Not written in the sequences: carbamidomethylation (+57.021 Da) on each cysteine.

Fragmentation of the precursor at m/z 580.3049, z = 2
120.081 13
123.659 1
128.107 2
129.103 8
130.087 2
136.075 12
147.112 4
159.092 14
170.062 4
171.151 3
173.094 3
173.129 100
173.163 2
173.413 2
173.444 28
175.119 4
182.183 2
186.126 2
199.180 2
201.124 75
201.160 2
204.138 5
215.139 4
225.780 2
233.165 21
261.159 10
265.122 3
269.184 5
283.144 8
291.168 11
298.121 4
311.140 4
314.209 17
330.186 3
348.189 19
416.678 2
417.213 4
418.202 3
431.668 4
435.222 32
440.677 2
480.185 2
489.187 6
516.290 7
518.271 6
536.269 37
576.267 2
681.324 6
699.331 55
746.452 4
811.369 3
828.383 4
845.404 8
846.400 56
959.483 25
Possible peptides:
1. SLLFYTSGSGK (high)
Chemical formula: C53H82N12O17; Theoretical neutral mass: 1158.5921 Da; Error: +2.7 ppm; Share of listed intensity explained: 78%; Bond coverage: 8 of 10; Neutral mass: 1158.595 Da; Order not fixed by the main ion series: S1-L2, S9-G10
Interpreted peaks:
- immonium F, 120.081
- y1-H2O, 129.103
- y1-NH3, 130.087
- immonium Y, 136.075
- y1, 147.112
- a2, 173.129
- y2-H2O, 186.126
- b2, 201.124
- internal LF-CO, 233.165
- internal LF, 261.159
- internal FY-CO, 283.144
- y3, 291.168
- internal FY, 311.140
- b3, 314.209
- y4, 348.189
- y5-H2O, 417.213
- y5, 435.222
- y6, 536.269
- y7-H2O, 681.324
- y7, 699.331
- y8-H2O, 828.383
- y8, 846.400
- y9, 959.483

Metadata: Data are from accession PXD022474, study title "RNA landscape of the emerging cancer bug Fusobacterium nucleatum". Species: Fusobacterium nucleatum subsp. nucleatum ATCC 23726. Sample conditions: strain: ATCC 23726. Protease for the digest: trypsin. Instrument and fragmentation method: Orbitrap Fusion, HCD.